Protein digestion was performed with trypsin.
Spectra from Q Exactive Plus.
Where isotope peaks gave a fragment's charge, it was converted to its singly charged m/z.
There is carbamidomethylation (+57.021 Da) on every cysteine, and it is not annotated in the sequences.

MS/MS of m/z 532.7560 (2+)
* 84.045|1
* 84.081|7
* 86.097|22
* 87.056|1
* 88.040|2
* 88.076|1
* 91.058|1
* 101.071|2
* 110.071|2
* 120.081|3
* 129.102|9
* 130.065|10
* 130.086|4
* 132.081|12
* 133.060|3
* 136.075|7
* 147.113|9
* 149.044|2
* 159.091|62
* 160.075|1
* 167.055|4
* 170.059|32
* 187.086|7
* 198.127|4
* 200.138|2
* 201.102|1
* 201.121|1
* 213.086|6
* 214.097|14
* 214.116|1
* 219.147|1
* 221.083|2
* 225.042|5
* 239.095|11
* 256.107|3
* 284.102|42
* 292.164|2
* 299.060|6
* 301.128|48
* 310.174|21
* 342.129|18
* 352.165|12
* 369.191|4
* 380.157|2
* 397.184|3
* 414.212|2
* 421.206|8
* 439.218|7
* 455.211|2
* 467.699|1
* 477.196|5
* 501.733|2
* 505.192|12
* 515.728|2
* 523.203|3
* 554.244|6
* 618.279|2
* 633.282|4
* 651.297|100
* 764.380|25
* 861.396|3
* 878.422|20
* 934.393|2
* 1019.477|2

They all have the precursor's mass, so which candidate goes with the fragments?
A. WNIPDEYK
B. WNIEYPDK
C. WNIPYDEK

Choice A, WNIPDEYK. Counting the matched b and y ions gives 9 for A, 6 for B and 7 for C.

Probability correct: 99%
Fragment annotation: 147.113 -> y1; 310.174 -> y2; 439.218 -> y3; 554.244 -> y4; 651.297 -> y5; 764.380 -> y6; 878.422 -> y7; 301.128 -> b2; 414.212 -> b3; 129.102 -> y1-H2O; 130.086 -> y1-NH3; 292.164 -> y2-H2O; 421.206 -> y3-H2O; 633.282 -> y5-H2O; 861.396 -> y7-NH3; 284.102 -> b2-NH3; 397.184 -> b3-NH3; 213.086 -> PD internal; 342.129 -> PDE internal; 455.211 -> IPDE internal; 505.192 -> PDEY internal; 84.045 -> imm. E-H2O; 84.081 -> imm. K-NH3; 86.097 -> imm. L/I; 87.056 -> imm. N; 88.040 -> imm. D; 136.075 -> imm. Y; 159.091 -> imm. W